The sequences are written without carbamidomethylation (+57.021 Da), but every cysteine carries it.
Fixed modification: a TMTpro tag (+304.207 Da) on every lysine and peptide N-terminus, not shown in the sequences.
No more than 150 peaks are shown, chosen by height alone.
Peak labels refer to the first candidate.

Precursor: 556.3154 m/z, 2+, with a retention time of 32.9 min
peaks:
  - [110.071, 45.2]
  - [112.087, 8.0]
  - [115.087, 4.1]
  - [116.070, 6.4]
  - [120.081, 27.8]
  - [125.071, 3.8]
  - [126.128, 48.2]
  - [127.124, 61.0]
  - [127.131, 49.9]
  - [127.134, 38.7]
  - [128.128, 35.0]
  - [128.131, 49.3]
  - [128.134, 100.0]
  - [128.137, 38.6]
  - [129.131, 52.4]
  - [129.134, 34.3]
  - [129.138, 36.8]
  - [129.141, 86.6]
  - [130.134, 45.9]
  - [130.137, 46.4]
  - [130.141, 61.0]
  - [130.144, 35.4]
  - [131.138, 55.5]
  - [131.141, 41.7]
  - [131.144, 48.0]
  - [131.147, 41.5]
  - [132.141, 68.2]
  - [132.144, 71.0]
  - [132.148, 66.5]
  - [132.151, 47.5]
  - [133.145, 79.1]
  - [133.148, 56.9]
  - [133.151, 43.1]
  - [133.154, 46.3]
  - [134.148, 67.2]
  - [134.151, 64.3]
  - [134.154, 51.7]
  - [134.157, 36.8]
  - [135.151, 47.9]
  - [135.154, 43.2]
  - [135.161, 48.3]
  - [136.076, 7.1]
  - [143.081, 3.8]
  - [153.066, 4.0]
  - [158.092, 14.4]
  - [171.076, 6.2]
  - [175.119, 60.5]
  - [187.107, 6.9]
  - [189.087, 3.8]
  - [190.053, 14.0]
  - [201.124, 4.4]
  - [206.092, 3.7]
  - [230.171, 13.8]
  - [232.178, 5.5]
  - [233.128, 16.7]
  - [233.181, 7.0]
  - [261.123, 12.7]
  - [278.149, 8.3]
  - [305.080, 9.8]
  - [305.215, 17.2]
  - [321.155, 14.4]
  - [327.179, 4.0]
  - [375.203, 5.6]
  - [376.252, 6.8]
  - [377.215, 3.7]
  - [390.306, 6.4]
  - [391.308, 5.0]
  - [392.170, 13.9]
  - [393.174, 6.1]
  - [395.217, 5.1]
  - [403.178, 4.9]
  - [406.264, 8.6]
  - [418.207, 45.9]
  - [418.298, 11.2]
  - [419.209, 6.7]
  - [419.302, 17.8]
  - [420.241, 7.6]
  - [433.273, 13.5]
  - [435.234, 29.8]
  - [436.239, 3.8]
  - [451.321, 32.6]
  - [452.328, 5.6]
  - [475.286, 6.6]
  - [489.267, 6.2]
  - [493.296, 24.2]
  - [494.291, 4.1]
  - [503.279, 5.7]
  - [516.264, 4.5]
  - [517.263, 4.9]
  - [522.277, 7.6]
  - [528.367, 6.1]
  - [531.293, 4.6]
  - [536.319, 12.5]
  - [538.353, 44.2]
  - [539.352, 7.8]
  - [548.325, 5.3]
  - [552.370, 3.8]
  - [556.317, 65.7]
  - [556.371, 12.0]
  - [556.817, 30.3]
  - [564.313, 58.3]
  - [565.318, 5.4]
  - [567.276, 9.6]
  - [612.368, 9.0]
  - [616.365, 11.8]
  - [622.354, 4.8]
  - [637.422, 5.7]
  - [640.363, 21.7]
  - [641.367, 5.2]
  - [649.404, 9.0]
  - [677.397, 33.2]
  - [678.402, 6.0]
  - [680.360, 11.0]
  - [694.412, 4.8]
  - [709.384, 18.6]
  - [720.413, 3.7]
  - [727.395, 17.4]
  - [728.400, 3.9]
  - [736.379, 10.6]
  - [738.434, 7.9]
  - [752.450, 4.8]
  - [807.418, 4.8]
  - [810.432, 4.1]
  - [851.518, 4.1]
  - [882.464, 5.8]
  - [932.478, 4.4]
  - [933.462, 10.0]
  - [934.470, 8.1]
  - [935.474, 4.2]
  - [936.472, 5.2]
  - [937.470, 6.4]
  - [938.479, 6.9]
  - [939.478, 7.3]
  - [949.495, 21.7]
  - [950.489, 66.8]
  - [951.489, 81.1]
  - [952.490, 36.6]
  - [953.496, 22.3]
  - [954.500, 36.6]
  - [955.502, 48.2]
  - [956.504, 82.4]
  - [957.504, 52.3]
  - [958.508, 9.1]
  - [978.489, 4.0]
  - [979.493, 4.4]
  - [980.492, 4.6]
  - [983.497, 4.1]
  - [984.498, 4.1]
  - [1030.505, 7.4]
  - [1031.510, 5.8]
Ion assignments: [(175.119, "y1"), (435.234, "y3"), (548.325, "y4"), (736.379, "y6"), (376.252, "b1"), (433.273, "b2"), (564.313, "b3"), (677.397, "b4"), (158.092, "y1-NH3"), (321.155, "y2-NH3"), (418.207, "y3-NH3"), (531.293, "y4-NH3"), (536.319, "a3"), (649.404, "a4"), (556.317, "p^2"), (112.087, "immonium R-NH3"), (136.076, "immonium Y"), (305.215, "whole tag"), (126.128, "tag reporter"), (127.124, "tag reporter"), (127.131, "tag reporter"), (127.134, "tag reporter"), (128.128, "tag reporter"), (128.131, "tag reporter"), (128.134, "tag reporter"), (128.137, "tag reporter"), (129.131, "tag reporter"), (129.134, "tag reporter"), (129.138, "tag reporter"), (129.141, "tag reporter"), (130.134, "tag reporter"), (130.137, "tag reporter"), (130.141, "tag reporter"), (130.144, "tag reporter"), (131.138, "tag reporter"), (131.141, "tag reporter"), (131.144, "tag reporter"), (131.147, "tag reporter"), (132.141, "tag reporter"), (132.144, "tag reporter"), (132.148, "tag reporter"), (132.151, "tag reporter"), (133.145, "tag reporter"), (133.148, "tag reporter"), (133.151, "tag reporter"), (133.154, "tag reporter"), (134.148, "tag reporter"), (134.151, "tag reporter"), (134.154, "tag reporter"), (134.157, "tag reporter"), (135.151, "tag reporter"), (135.154, "tag reporter"), (135.161, "tag reporter"), (419.209, "y3-NH3 isotope"), (436.239, "y3 isotope"), (556.817, "p^2 isotope"), (565.318, "b3 isotope"), (678.402, "b4 isotope")]
Possible peptides:
  AGMIPYR (confidence 90%)
Formula: C44[13C]7H83N11[15N]2O12S; Error: -1.6 ppm; Intensity explained: 66%; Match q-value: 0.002; Source protein: Nuclear pore complex protein Nup93 (NUP93, Q8N1F7); Residues: 796-802; Cleavage: one end was not made by the enzyme

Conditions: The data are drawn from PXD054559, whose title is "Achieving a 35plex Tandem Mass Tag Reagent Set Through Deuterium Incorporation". Source species: Homo sapiens. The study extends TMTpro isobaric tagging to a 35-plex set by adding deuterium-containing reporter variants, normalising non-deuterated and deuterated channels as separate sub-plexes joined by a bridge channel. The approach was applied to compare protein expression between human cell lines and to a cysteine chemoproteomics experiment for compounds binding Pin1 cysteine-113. Experimental condition: material: cells. Protease: trypsin. The fragmentation method was HCD.